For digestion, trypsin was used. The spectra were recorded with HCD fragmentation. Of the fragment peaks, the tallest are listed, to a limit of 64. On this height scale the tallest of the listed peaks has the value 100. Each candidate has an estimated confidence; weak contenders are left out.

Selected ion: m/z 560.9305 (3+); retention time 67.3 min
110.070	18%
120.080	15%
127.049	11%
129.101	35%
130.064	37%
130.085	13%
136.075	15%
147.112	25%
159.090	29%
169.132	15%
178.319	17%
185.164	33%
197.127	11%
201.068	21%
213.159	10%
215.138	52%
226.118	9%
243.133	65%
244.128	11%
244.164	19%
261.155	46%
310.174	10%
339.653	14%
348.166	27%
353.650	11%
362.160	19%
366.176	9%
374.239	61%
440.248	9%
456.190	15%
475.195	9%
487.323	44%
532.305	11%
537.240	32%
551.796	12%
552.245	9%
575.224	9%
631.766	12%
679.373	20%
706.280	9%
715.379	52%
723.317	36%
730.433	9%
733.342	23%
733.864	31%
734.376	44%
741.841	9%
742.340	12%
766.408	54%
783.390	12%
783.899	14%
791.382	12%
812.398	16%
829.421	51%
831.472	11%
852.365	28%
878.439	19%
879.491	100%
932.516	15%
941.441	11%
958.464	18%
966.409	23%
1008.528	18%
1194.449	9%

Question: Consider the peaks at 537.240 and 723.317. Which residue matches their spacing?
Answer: The match is tryptophan (W): gap 186.077, residue mass 186.079.

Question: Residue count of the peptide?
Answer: The peptide has 13 residues.

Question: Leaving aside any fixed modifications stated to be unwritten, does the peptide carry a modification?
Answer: Yes. What should be reported: N-ethylmaleimide on C9.

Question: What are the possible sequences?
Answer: GNDHLWENC[Nethylmaleimide]LLNK (99%)

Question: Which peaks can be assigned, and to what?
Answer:
mz,ion
110.070,H immonium
129.101,y1-H2O
130.085,y1-NH3
147.112,y1
159.090,W immonium
244.128,y2-NH3
244.164,y4++
261.155,y2
353.650,b6-NH3++
362.160,b6++
366.176,internal DHL
374.239,y3
456.190,internal NC[Nethylmaleimide]L
475.195,b8-NH3++
487.323,y4
537.240,b5
715.379,y5
723.317,b6
829.421,y6
852.365,b7
941.441,y7-NH3
958.464,y7
966.409,b8
1194.449,b9

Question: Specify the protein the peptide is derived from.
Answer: BY PROTMAP: gi|472585968|gb|EMS23510.1| mitochondrial small subunit ribosomal protein S28 [Rhodosporidium toruloides NP11] gi|647395634|emb|CDR37213.1| RHTO0S02e12090g1_1 [Rhodosporidium toruloides] (FGENESH: predicted gene_5.165, A0A0K3CAI3, Rhodotorula toruloides), residues 90 to 102.

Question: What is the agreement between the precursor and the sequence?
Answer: Theory gives m/z 560.9315; the error is then -1.7 ppm.

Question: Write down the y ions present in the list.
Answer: y1, y2, y3, y4, y5, y6 and y7.

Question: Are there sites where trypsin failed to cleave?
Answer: No missed cleavages.